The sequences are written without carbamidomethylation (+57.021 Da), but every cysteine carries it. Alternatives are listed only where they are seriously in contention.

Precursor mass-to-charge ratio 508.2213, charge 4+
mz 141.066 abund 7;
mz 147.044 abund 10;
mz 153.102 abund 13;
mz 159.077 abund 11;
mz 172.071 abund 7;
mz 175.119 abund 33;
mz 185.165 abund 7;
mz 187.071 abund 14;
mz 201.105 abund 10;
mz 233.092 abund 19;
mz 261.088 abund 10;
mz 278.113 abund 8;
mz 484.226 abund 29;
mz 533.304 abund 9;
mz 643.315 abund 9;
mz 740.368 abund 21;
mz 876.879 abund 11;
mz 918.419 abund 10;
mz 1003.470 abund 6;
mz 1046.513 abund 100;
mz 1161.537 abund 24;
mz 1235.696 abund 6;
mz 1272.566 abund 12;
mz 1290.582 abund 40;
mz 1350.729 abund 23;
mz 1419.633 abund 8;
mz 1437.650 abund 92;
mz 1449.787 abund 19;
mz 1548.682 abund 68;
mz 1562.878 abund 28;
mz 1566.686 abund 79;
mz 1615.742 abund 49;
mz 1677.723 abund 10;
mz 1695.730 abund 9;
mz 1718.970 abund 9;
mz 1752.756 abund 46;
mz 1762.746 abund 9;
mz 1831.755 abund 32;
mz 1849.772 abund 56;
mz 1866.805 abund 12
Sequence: YNGEEFEDKRYDGHDR (confidence 99%)
Error: -0.1 ppm; Cleavages seen: 11 of 15; Source protein: glutathione transferase (NEMVEDRAFT_v1g184426, A7S183); Organism: Nematostella vectensis; Measured neutral mass: 2028.856 Da
Annotation:
159.08,internal GE-CO
172.07,internal NG
175.12,y1
187.07,internal GE
261.09,b2-NH3
278.11,b2
484.23,y4
876.88,y14 2+
918.42,y7
1046.51,y8
1161.54,y9
1272.57,y10-H2O
1290.58,y10
1419.63,y11-H2O
1437.65,y11
1548.68,y12-H2O
1566.69,y12
1677.72,y13-H2O
1695.73,y13
1752.76,y14
1849.77,y15-NH3
1866.81,y15

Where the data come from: The biological material was derived from Nematostella vectensis. Enzyme: trypsin. The instrument was Q Exactive. The software merged each recognised isotope cluster into one peak at charge 1.